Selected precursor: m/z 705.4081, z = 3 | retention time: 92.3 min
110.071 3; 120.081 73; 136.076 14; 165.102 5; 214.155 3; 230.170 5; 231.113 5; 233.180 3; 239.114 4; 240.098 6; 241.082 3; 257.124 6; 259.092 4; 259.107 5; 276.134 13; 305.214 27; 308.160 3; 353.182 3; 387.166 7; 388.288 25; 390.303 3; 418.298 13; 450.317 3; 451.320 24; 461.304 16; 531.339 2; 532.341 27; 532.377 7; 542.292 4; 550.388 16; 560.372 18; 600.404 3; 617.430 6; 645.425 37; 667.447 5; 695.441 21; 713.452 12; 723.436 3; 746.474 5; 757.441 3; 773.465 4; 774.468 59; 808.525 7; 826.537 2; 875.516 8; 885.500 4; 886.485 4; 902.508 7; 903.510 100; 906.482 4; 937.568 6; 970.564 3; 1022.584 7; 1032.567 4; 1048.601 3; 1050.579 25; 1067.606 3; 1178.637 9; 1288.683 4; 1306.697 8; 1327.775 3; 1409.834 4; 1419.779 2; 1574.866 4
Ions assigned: no ion series assigned
Call: not identified
Precursor neutral mass: 2113.202 Da

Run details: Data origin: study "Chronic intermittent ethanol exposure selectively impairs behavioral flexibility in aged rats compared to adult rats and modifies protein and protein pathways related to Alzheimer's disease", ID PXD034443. Derived from Rattus norvegicus. The protease used was trypsin. Spectra were acquired on Q Exactive HF.